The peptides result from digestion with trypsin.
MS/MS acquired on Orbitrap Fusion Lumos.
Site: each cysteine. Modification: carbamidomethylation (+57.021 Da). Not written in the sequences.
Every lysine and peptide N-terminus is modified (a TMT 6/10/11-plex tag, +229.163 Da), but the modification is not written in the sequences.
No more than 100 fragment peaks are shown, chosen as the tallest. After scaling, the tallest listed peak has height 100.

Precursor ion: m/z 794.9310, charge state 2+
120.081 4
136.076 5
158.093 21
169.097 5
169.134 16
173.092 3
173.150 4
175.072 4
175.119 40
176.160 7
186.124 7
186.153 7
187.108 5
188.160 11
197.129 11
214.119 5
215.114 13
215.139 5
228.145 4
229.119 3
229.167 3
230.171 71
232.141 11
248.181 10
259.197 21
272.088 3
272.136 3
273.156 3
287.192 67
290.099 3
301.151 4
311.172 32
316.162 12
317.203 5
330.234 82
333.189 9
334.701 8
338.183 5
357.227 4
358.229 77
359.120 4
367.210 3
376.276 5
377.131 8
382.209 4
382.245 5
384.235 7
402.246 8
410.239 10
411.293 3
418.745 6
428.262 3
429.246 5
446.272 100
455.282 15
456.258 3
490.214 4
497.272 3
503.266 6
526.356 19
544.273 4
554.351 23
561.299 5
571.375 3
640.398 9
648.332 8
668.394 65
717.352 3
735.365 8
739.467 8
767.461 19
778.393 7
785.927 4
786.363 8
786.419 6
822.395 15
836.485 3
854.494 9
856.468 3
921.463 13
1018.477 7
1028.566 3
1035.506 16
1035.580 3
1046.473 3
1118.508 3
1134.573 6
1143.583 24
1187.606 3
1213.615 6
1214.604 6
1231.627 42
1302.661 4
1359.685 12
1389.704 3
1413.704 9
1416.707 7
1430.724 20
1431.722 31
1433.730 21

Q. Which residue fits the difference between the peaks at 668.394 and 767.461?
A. The interval measures 99.067 and matches valine (V), residue mass 99.068.

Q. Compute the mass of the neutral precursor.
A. Multiplying (m/z − 1.00728) by 2 gives a neutral mass of 1587.847 Da.

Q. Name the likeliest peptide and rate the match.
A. GAPVNVSSSDLTGR
ID confidence: near certain, 99%
Not ruled out: none close

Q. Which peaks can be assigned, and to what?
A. y1-NH3 (158.09), internal AP (169.10), internal PV-CO (169.13), internal SS (175.07), y1 (175.12), internal VN-CO (186.12), internal VS (187.11), internal PV (197.13), internal VN (214.12), y2-NH3 (215.11), internal LT (215.14), internal DL (229.12), intact tag (230.17), y2 (232.14), a1 (259.20), internal SSD-H2O (272.09), b1 (287.19), internal SSD (290.10), internal NVS (301.15), internal PVN (311.17), y3-NH3 (316.16), a2 (330.23), y3 (333.19), b2 (358.23), internal SSSD (377.13), internal APVN (382.21), internal PVNV (410.24), y4-H2O (428.26), y4-NH3 (429.25), y4 (446.27), b3 (455.28), internal PVNVS (497.27), a4 (526.36), y5-NH3 (544.27), b4 (554.35), y5 (561.30), a5 (640.40), y6 (648.33), b5 (668.39), y7-H2O (717.35), y7 (735.37), a6 (739.47), b6 (767.46), precursor-H2O^2 (785.93), precursor-NH3^2 (786.42), y8 (822.40), b7-H2O (836.49), b7 (854.49), y9 (921.46), y10-NH3 (1018.48), b9 (1028.57), y10 (1035.51), y11 (1134.57), b10 (1143.58), y12-H2O (1213.62), y12-NH3 (1214.60), y12 (1231.63), y13 (1302.66)

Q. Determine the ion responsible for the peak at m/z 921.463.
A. m/z 921.463 = y9; the last 9 residues (VSSSDLTGR), charge 1+.

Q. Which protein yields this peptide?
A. Casein kinase I isoform delta (Csnk1d, Q9DC28), residues 376 to 389.